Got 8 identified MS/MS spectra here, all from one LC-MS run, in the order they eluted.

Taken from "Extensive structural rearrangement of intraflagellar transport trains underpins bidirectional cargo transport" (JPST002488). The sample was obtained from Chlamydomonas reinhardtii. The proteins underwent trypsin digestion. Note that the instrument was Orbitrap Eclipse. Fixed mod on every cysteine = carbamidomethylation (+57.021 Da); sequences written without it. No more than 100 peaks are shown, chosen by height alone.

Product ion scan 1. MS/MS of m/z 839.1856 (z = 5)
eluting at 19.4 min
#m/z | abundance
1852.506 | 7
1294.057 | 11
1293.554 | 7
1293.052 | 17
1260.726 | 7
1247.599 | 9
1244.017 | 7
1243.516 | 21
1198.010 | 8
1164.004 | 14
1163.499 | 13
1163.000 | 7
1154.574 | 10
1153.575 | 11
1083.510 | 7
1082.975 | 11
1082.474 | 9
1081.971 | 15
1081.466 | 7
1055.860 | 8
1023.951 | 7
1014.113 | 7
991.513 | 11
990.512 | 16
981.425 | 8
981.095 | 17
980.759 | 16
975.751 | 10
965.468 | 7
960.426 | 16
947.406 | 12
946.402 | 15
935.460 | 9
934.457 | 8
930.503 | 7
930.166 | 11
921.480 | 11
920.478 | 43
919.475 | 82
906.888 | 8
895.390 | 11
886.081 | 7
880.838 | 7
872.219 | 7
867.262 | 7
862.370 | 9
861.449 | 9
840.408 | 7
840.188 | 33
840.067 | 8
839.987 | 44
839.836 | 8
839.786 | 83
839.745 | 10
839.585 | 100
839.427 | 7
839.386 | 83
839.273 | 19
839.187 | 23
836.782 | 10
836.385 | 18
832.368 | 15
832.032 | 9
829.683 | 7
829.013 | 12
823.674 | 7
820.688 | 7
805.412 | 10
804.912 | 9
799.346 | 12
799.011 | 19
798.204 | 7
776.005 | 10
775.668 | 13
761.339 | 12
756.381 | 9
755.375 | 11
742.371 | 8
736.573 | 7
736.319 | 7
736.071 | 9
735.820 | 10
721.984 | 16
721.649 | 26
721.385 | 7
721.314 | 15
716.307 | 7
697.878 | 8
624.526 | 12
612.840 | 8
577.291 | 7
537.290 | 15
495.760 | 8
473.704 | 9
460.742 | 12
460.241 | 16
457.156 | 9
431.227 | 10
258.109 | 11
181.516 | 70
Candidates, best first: {"(ac)-GHDIGHATDPGNRYGDVNQDYCVVQEVYAPGEVPAGHR": "90%"}
Fragment matches:
431.23,int(VYAP)
460.24,y(9)²⁺
460.74,y(9)²⁺ isotope
473.70,b(9)²⁺
495.76,y(10)²⁺
537.29,y(5)
577.29,y(11)²⁺
721.31,b(20)³⁺
721.65,b(20)³⁺ isotope
721.98,b(20)³⁺ 2nd isotope
755.38,y(14)²⁺
775.67,b(21)³⁺
776.01,b(21)³⁺ isotope
804.91,y(15)²⁺
805.41,y(15)²⁺ isotope
829.01,b(22)³⁺
839.19,precursor⁵⁺
839.39,precursor⁵⁺ isotope
839.59,precursor⁵⁺ 2nd isotope
839.79,precursor⁵⁺ 3rd isotope
919.48,y(9)
920.48,y(9) isotope
921.48,y(9) 2nd isotope
934.46,y(17)²⁺
946.40,b(9)
947.41,b(9) isotope
980.76,b(26)³⁺
981.10,b(26)³⁺ isotope
981.43,b(26)³⁺ 2nd isotope
990.51,y(10)
991.51,y(10) isotope
1023.95,b(19)²⁺
1081.47,b(20)²⁺
1081.97,b(20)²⁺ isotope
1082.47,b(20)²⁺ 2nd isotope
1082.98,b(20)²⁺ 3rd isotope
1153.58,y(11)
1154.57,y(11) isotope
1163.00,b(21)²⁺
1163.50,b(21)²⁺ isotope
1164.00,b(21)²⁺ 2nd isotope

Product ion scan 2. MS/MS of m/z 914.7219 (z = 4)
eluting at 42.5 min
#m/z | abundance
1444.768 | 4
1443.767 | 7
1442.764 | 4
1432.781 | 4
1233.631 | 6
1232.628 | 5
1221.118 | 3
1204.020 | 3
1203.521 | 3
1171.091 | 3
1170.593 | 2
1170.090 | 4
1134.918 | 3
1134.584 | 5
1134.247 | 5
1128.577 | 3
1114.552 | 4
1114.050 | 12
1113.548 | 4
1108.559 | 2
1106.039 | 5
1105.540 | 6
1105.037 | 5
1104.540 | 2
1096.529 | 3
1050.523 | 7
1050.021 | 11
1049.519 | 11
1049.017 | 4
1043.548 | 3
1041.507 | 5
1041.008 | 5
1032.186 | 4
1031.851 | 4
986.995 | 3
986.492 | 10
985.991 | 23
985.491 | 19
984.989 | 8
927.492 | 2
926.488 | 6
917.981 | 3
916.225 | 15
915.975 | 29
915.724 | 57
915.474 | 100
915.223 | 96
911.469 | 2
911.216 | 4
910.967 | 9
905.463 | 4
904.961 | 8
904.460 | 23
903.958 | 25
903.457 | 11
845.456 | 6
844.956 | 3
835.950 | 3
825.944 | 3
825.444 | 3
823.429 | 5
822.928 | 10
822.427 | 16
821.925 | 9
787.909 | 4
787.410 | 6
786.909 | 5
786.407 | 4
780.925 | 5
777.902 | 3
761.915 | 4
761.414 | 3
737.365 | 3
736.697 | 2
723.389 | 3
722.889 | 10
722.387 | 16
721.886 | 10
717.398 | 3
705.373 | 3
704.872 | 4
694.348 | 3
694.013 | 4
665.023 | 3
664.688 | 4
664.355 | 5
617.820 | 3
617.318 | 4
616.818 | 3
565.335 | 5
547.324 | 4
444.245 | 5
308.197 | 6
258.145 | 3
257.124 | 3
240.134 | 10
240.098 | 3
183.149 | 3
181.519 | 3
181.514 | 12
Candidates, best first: {"EKPPLPAINEQTLQQYYAEPLPSFRDVSPAEK": "90%"}
Fragment matches:
240.13,b(2)-H2O
258.15,b(2)
308.20,int(PPL)
444.25,y(4)
547.32,b(5)-H2O
565.34,b(5)
616.82,y(11)²⁺
617.32,y(11)²⁺ isotope
617.82,y(11)²⁺ 2nd isotope
664.36,y(12)-H2O²⁺
721.89,y(13)²⁺
722.39,y(13)²⁺ isotope
722.89,y(13)²⁺ 2nd isotope
723.39,y(13)²⁺ 3rd isotope
786.41,y(14)²⁺
786.91,y(14)²⁺ isotope
787.41,y(14)²⁺ 2nd isotope
787.91,y(14)²⁺ 3rd isotope
821.93,y(15)²⁺
822.43,y(15)²⁺ isotope
822.93,y(15)²⁺ 2nd isotope
823.43,y(15)²⁺ 3rd isotope
903.46,y(16)²⁺
984.99,y(17)²⁺
1049.02,y(18)²⁺
1104.54,y(19)-NH3²⁺
1105.04,y(19)-NH3²⁺ isotope
1105.54,y(19)-NH3²⁺ 2nd isotope
1106.04,y(19)-NH3²⁺ 3rd isotope
1232.63,y(11)
1233.63,y(11) isotope
1442.76,y(13)
1443.77,y(13) isotope
1444.77,y(13) 2nd isotope

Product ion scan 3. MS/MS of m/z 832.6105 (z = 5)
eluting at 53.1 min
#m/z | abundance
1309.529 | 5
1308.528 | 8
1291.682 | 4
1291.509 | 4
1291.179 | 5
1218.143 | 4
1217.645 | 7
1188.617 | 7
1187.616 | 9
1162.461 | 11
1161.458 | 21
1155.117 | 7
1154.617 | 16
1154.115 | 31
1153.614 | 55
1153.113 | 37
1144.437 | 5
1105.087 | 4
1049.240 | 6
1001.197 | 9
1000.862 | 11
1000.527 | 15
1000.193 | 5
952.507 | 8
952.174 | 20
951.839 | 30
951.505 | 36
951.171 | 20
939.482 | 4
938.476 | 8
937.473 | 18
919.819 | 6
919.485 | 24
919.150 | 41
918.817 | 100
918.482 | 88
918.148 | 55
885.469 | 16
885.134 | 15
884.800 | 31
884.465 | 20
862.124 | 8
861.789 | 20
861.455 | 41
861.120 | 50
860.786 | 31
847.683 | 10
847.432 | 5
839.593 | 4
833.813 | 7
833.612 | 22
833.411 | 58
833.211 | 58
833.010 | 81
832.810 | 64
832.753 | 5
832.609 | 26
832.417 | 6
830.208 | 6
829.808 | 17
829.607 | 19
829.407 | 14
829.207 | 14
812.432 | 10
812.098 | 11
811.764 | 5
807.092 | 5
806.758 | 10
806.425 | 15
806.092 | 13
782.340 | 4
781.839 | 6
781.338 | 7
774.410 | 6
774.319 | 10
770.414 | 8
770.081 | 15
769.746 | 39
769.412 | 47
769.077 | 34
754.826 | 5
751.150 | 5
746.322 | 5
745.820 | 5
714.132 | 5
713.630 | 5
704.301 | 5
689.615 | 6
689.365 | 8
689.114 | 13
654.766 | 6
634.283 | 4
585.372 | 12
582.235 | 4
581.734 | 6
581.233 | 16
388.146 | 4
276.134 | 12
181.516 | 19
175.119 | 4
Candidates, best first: {"GGTNGCQVSGNEFVTAFQPAAHFRPLIDHIYTQLQER": "90%"}
Fragment matches:
175.12,y(1)
276.13,int(FQ)
388.15,int(SGNE)
689.37,y(16)³⁺
746.32,a(8)
769.08,y(19)³⁺
769.41,y(19)³⁺ isotope
769.75,y(19)³⁺ 2nd isotope
770.08,y(19)³⁺ 3rd isotope
774.32,b(8)
774.41,y(6)
811.76,y(20)³⁺
812.10,y(20)³⁺ isotope
812.43,y(20)³⁺ 2nd isotope
829.21,precursor-NH3⁵⁺
829.41,precursor-NH3⁵⁺ isotope
829.61,precursor-NH3⁵⁺ 2nd isotope
829.81,precursor-NH3⁵⁺ 3rd isotope
832.61,precursor⁵⁺
832.81,precursor⁵⁺ isotope
833.01,precursor⁵⁺ 2nd isotope
833.21,precursor⁵⁺ 3rd isotope
860.79,y(21)³⁺
861.12,y(21)³⁺ isotope
861.46,y(21)³⁺ 2nd isotope
861.79,y(21)³⁺ 3rd isotope
884.47,y(22)³⁺
884.80,y(22)³⁺ isotope
885.13,y(22)³⁺ 2nd isotope
885.47,y(22)³⁺ 3rd isotope
918.15,y(23)³⁺
918.48,y(23)³⁺ isotope
918.82,y(23)³⁺ 2nd isotope
919.15,y(23)³⁺ 3rd isotope
937.47,y(7)
938.48,y(7) isotope
939.48,y(7) 2nd isotope
951.17,y(24)³⁺
951.51,y(24)³⁺ isotope
951.84,y(24)³⁺ 2nd isotope
952.17,y(24)³⁺ 3rd isotope
1000.19,y(25)³⁺
1000.53,y(25)³⁺ isotope
1000.86,y(25)³⁺ 2nd isotope
1001.20,y(25)³⁺ 3rd isotope
1144.44,b(12)-NH3
1153.11,y(19)²⁺
1153.61,y(19)²⁺ isotope
1154.12,y(19)²⁺ 2nd isotope
1154.62,y(19)²⁺ 3rd isotope
1161.46,b(12)
1162.46,b(12) isotope
1187.62,y(9)
1188.62,y(9) isotope
1308.53,b(13)
1309.53,b(13) isotope

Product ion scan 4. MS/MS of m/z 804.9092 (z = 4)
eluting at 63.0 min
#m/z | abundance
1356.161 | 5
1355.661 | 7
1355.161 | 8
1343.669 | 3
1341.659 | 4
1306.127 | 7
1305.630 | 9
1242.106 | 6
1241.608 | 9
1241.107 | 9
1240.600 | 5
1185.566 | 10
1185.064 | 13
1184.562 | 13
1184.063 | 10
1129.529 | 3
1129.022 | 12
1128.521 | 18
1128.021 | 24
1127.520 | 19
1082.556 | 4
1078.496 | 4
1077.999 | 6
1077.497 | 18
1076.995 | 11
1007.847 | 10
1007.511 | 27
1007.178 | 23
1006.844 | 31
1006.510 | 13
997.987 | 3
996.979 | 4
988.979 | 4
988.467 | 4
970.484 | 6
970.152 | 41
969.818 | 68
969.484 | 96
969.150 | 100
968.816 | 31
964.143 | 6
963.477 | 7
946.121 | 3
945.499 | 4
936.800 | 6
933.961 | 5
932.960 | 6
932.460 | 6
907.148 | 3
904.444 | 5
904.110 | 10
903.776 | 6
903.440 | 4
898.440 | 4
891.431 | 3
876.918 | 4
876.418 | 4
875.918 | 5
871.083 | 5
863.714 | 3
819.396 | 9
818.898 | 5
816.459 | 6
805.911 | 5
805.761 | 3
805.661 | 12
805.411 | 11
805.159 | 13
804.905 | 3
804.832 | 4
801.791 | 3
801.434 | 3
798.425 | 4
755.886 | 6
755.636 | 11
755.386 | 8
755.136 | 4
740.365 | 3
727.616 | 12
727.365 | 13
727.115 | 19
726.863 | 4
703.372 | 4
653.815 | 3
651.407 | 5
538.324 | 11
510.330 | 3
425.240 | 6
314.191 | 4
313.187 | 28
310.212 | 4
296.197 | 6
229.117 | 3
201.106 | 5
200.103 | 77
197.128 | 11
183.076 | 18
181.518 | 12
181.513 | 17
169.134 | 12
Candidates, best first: {"AQLPVVELLTCELNSAHMQHELAEVASAR": "99%"}
Fragment matches:
183.08,b(2)-NH3
200.10,b(2)
201.11,b(2) isotope
296.20,int(PVV)
310.21,int(LPV)
313.19,b(3)
314.19,b(3) isotope
425.24,int(PVVE)
538.32,int(PVVEL)
651.41,int(PVVELL)
703.37,y(7)
726.86,y(26)⁴⁺
755.14,y(27)⁴⁺
755.39,y(27)⁴⁺ isotope
755.64,y(27)⁴⁺ 2nd isotope
755.89,y(27)⁴⁺ 3rd isotope
804.91,precursor⁴⁺
816.46,y(8)
818.90,y(15)²⁺
819.40,y(15)²⁺ isotope
875.92,y(16)²⁺
876.42,y(16)²⁺ isotope
876.92,y(16)²⁺ 2nd isotope
903.44,y(24)³⁺
903.78,y(24)³⁺ isotope
904.11,y(24)³⁺ 2nd isotope
904.44,y(24)³⁺ 3rd isotope
932.46,y(17)²⁺
932.96,y(17)²⁺ isotope
945.50,y(9)
968.82,y(26)³⁺
969.15,y(26)³⁺ isotope
969.48,y(26)³⁺ 2nd isotope
969.82,y(26)³⁺ 3rd isotope
988.47,y(18)-NH3²⁺
996.98,y(18)²⁺
1006.51,y(27)³⁺
1006.84,y(27)³⁺ isotope
1007.18,y(27)³⁺ 2nd isotope
1007.51,y(27)³⁺ 3rd isotope
1077.00,y(19)²⁺
1077.50,y(19)²⁺ isotope
1078.00,y(19)²⁺ 2nd isotope
1078.50,y(19)²⁺ 3rd isotope
1082.56,y(10)
1127.52,y(20)²⁺
1128.02,y(20)²⁺ isotope
1128.52,y(20)²⁺ 2nd isotope
1129.02,y(20)²⁺ 3rd isotope
1184.06,y(21)²⁺
1184.56,y(21)²⁺ isotope
1185.06,y(21)²⁺ 2nd isotope
1185.57,y(21)²⁺ 3rd isotope
1240.60,y(22)²⁺
1241.11,y(22)²⁺ isotope
1241.61,y(22)²⁺ 2nd isotope
1242.11,y(22)²⁺ 3rd isotope
1341.66,y(12)

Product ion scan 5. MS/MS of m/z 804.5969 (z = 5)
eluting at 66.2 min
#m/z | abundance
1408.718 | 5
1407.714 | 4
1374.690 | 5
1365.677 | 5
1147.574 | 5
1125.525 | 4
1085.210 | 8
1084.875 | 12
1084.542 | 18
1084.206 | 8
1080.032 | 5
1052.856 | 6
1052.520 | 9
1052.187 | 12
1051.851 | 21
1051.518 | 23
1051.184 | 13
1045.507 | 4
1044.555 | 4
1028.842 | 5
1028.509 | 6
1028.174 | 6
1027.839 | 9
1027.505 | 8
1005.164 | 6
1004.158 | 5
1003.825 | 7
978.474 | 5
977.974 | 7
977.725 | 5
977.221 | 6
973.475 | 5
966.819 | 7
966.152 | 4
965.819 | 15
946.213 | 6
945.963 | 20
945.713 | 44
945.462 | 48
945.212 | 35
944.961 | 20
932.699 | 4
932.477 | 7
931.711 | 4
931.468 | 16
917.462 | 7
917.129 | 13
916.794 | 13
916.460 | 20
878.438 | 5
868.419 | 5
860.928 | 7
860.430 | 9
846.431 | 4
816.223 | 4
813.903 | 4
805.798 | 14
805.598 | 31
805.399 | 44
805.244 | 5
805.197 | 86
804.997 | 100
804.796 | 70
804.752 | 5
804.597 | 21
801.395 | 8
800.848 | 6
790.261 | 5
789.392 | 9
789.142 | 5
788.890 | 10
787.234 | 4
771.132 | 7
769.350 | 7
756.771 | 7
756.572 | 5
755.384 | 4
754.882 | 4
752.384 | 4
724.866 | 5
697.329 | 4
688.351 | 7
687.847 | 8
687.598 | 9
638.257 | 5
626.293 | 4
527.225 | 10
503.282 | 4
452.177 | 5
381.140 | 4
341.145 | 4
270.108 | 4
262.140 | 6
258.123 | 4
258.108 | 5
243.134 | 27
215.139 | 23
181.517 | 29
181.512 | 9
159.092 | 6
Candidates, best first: {"IEGPDAWVAADFPNLEKEMFHLTPEHIAELDAAVDK": "99%"}
Fragment matches:
159.09,imm W
215.14,a(2)
243.13,b(2)
258.11,int(AAD)
262.14,y(2)
270.11,int(GPD)
341.15,int(GPDA)
503.28,y(5)
754.88,y(14)²⁺
755.38,y(14)²⁺ isotope
769.35,b(7)
804.60,precursor⁵⁺
804.80,precursor⁵⁺ isotope
805.00,precursor⁵⁺ 2nd isotope
805.20,precursor⁵⁺ 3rd isotope
860.43,y(8)
868.42,b(8)
916.46,y(24)³⁺
916.79,y(24)³⁺ isotope
917.13,y(24)³⁺ 2nd isotope
917.46,y(24)³⁺ 3rd isotope
931.47,y(9)
932.48,y(9) isotope
1003.83,y(26)³⁺
1004.16,y(26)³⁺ isotope
1027.51,y(27)³⁺
1027.84,y(27)³⁺ isotope
1028.17,y(27)³⁺ 2nd isotope
1028.51,y(27)³⁺ 3rd isotope
1044.56,y(10)
1051.18,y(28)³⁺
1051.52,y(28)³⁺ isotope
1051.85,y(28)³⁺ 2nd isotope
1052.19,y(28)³⁺ 3rd isotope
1084.21,y(29)³⁺
1084.54,y(29)³⁺ isotope
1084.88,y(29)³⁺ 2nd isotope
1085.21,y(29)³⁺ 3rd isotope
1125.53,b(11)
1147.57,y(20)²⁺
1365.68,y(24)-NH3²⁺
1407.71,y(13)
1408.72,y(13) isotope

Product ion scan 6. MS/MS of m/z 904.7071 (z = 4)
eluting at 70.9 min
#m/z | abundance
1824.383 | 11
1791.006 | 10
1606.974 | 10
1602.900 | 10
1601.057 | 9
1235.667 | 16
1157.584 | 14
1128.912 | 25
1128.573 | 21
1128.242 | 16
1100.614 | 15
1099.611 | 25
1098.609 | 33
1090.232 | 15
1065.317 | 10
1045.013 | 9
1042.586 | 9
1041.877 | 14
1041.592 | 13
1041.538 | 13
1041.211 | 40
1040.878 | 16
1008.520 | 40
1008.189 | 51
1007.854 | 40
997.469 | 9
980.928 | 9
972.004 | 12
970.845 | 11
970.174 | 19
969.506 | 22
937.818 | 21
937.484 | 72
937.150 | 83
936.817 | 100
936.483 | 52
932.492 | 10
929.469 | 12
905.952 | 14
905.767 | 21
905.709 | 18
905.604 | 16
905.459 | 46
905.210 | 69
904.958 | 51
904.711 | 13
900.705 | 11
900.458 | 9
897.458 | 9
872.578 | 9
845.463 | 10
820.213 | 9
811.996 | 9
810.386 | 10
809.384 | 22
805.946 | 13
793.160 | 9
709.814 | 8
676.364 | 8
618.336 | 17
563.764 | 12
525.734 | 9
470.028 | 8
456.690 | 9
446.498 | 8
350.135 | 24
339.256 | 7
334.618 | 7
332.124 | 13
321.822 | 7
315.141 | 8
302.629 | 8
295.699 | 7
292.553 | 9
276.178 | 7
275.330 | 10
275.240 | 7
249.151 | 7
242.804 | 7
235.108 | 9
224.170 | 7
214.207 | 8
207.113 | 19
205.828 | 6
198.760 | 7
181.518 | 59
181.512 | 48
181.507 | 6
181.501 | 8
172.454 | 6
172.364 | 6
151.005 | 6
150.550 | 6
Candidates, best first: {"FSDFVNVPPRDESALMEAVYLHGPVAVLMNAAR": "90%"}
Fragment matches:
207.11,a(2)
235.11,b(2)
332.12,b(3)-H2O
350.14,b(3)
618.34,y(12)²⁺
805.95,y(15)²⁺
809.38,b(7)
810.39,b(7) isotope
845.46,y(8)
900.46,precursor-NH3⁴⁺
900.71,precursor-NH3⁴⁺ isotope
904.71,precursor⁴⁺
904.96,precursor⁴⁺ isotope
905.21,precursor⁴⁺ 2nd isotope
905.46,precursor⁴⁺ 3rd isotope
936.48,y(26)³⁺
936.82,y(26)³⁺ isotope
937.15,y(26)³⁺ 2nd isotope
937.48,y(26)³⁺ 3rd isotope
969.51,y(27)³⁺
1041.59,y(10)
1042.59,y(10) isotope
1098.61,y(11)
1099.61,y(11) isotope
1100.61,y(11) 2nd isotope
1235.67,y(12)

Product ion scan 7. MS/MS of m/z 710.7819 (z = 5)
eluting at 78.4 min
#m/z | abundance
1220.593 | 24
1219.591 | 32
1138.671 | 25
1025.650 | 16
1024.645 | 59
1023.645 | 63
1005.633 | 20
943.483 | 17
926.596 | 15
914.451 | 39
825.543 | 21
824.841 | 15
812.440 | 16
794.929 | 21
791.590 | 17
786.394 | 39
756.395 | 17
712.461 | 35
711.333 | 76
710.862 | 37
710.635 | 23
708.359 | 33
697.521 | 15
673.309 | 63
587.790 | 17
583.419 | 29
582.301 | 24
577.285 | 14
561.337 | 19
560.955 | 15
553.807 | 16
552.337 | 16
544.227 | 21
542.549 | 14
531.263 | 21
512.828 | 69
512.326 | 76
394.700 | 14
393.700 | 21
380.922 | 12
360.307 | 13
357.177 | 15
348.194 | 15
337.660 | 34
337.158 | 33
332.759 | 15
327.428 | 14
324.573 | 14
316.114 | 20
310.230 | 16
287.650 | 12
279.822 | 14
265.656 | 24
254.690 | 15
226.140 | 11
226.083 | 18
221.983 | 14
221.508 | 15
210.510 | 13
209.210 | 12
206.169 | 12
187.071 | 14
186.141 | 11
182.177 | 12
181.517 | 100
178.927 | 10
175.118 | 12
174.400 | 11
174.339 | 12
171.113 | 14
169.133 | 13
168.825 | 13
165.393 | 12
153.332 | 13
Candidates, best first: {"RLENCIQFGTPVLLENVGEELDPTLEPLLLK": "90%"}
Fragment matches:
187.07,int(GE)
316.11,int(GEE)
337.16,b(5)²⁺
357.18,int(LEN)
393.70,b(6)²⁺
512.33,y(9)²⁺
512.83,y(9)²⁺ isotope
531.26,b(8)²⁺
552.34,int(PVLLE)
583.42,y(5)
673.31,b(5)
708.36,b(12)²⁺
712.46,y(6)
756.40,b(13)-NH3²⁺
786.39,b(6)
812.44,b(14)-H2O²⁺
825.54,y(7)
914.45,b(7)
926.60,y(8)
1005.63,y(9)-H2O
1023.65,y(9)
1024.65,y(9) isotope
1025.65,y(9) 2nd isotope
1138.67,y(10)
1219.59,b(10)
1220.59,b(10) isotope

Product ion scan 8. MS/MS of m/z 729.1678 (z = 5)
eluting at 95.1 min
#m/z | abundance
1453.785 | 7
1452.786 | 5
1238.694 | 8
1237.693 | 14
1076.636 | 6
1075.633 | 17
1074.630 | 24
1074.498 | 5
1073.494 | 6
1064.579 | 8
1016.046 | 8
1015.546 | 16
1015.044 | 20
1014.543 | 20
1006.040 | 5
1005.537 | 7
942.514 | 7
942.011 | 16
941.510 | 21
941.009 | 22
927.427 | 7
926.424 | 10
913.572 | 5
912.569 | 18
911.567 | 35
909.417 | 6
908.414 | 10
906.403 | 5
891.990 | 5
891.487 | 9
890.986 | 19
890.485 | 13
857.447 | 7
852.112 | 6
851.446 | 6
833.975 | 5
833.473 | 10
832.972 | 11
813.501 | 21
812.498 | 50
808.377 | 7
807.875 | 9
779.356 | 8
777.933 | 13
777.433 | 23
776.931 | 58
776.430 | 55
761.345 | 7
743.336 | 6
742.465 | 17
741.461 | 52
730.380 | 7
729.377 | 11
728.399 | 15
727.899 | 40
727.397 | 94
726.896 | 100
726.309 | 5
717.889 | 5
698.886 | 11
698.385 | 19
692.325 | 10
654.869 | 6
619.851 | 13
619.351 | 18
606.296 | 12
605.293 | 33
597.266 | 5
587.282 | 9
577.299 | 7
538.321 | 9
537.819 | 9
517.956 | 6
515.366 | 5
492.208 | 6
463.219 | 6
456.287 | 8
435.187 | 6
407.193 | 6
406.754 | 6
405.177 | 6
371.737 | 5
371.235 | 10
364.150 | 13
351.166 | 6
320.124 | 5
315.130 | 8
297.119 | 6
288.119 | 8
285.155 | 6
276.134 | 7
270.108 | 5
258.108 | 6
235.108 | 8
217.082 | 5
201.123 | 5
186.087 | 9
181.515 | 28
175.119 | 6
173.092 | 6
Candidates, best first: {"ATDFGLSSFFQEGQVFTDIVGSAYYVAPEVLKR": "99%"}
Fragment matches:
173.09,b(2)
175.12,y(1)
186.09,int(GQ)
201.12,int(LS)
217.08,int(TD)
235.11,int(SF)
258.11,int(QE)
270.11,b(3)-H2O
276.13,int(FQ)
285.16,int(GQV)
288.12,b(3)
297.12,int(QEG-H2O)
315.13,int(QEG)
320.12,int(DFG)
364.15,int(TDF)
371.24,y(6)²⁺
371.74,y(6)²⁺ isotope
405.18,int(FQE)
406.75,y(7)²⁺
407.19,a(4)
435.19,b(4)
456.29,y(8)²⁺
463.22,int(VFTD)
492.21,b(5)
515.37,y(4)
517.96,y(14)³⁺
537.82,y(9)²⁺
538.32,y(9)²⁺ isotope
577.30,a(6)
587.28,b(6)-H2O
605.29,b(6)
606.30,b(6) isotope
619.35,y(10)²⁺
619.85,y(10)²⁺ isotope
654.87,y(11)²⁺
692.33,b(7)
698.39,y(12)²⁺
698.89,y(12)²⁺ isotope
717.89,y(13)-H2O²⁺
726.90,y(13)²⁺
727.40,y(13)²⁺ isotope
727.90,y(13)²⁺ 2nd isotope
728.40,y(13)²⁺ 3rd isotope
741.46,y(6)
742.47,y(6) isotope
761.35,b(8)-H2O
776.43,y(14)²⁺
776.93,y(14)²⁺ isotope
777.43,y(14)²⁺ 2nd isotope
777.93,y(14)²⁺ 3rd isotope
779.36,b(8)
812.50,y(7)
813.50,y(7) isotope
832.97,y(15)²⁺
833.47,y(15)²⁺ isotope
833.98,y(15)²⁺ 2nd isotope
890.49,y(16)²⁺
890.99,y(16)²⁺ isotope
891.49,y(16)²⁺ 2nd isotope
891.99,y(16)²⁺ 3rd isotope
908.41,b(9)-H2O
909.42,b(9)-H2O isotope
911.57,y(8)
912.57,y(8) isotope
913.57,y(8) 2nd isotope
926.42,b(9)
927.43,b(9) isotope
941.01,y(17)²⁺
941.51,y(17)²⁺ isotope
942.01,y(17)²⁺ 2nd isotope
942.51,y(17)²⁺ 3rd isotope
1005.54,y(18)-H2O²⁺
1006.04,y(18)-H2O²⁺ isotope
1014.54,y(18)²⁺
1015.04,y(18)²⁺ isotope
1015.55,y(18)²⁺ 2nd isotope
1016.05,y(18)²⁺ 3rd isotope
1073.49,b(10)
1074.50,b(10) isotope
1074.63,y(9)
1075.63,y(9) isotope
1076.64,y(9) 2nd isotope
1237.69,y(10)
1238.69,y(10) isotope
1452.79,y(13)
1453.79,y(13) isotope